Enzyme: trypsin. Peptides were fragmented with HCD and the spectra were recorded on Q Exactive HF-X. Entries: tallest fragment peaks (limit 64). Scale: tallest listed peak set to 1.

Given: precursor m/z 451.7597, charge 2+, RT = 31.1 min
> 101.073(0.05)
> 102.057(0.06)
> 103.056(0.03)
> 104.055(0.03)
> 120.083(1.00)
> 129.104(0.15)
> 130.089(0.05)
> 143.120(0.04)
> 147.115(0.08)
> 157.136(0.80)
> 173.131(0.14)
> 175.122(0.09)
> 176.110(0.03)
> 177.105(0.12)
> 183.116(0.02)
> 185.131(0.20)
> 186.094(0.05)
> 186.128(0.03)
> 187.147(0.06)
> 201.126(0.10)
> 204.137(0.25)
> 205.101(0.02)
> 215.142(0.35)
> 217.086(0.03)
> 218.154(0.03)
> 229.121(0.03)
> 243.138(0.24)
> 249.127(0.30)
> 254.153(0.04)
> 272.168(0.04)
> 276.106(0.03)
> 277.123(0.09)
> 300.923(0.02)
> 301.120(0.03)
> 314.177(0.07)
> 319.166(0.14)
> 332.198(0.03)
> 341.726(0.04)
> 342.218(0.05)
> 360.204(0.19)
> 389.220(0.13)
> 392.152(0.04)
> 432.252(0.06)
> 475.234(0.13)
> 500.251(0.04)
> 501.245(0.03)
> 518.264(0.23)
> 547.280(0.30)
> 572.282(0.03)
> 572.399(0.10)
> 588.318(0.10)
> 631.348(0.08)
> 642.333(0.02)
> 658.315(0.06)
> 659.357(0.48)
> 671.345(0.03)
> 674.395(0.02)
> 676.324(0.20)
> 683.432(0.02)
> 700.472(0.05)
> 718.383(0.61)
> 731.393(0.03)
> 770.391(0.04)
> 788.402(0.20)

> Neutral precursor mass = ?
First m/z − 1.00728, then × 2: 901.505 Da.

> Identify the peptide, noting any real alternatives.
AISIEGNAK (0.99)

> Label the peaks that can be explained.
- immonium E, 102.057
- y1-H2O, 129.104
- y1-NH3, 130.089
- y1, 147.115
- a2, 157.136
- b2, 185.131
- y2-NH3, 201.126
- y2, 218.154
- b3-H2O, 254.153
- b3, 272.168
- internal-EGN, 301.120
- y3, 332.198
- y4, 389.220
- y5-H2O, 500.251
- y5, 518.264
- y6, 631.348
- y7, 718.383

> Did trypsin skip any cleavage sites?
The peptide contains none.